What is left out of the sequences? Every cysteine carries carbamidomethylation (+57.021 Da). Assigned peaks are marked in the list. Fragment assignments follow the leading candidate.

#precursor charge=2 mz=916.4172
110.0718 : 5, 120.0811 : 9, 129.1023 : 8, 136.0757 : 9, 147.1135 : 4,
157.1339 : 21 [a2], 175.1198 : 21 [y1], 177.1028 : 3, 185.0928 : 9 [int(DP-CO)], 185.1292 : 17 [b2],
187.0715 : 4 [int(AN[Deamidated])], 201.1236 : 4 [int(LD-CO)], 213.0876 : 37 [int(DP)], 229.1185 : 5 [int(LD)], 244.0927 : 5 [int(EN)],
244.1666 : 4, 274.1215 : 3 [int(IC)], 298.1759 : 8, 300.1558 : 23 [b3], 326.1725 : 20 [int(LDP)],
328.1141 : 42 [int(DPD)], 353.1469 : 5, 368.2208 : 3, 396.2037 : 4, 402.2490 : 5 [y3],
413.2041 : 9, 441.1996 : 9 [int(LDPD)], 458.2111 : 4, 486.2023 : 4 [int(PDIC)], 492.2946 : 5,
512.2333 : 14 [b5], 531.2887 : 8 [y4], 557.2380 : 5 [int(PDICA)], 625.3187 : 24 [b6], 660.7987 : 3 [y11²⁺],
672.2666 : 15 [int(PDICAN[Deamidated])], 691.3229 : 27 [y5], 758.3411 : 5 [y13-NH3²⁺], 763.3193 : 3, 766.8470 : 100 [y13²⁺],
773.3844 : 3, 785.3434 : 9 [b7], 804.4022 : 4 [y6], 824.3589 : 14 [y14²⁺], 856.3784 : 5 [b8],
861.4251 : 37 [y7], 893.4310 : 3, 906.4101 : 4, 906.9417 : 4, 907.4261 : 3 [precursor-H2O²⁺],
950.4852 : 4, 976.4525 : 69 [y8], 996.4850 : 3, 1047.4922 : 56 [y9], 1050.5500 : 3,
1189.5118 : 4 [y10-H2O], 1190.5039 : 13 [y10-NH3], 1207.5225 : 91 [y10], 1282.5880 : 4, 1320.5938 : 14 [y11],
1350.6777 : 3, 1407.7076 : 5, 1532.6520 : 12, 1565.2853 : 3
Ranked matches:
1. ALDPDICAN[Deamidated]GICENLR (0.90)
Elemental formula: C74H122N22O28S2; Cleavages seen: 12 of 15; Source protein: Fibrillin-2 (FBN2, P35556); Position in protein: 773-788; Taxon: Homo sapiens; Measured neutral mass: 1830.820 Da

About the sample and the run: Derived from Homo sapiens. Conditions of this sample: material: colorectal tissue, microdissected cells (FFPE); clinical group: adenoma. Dissociation method: HCD.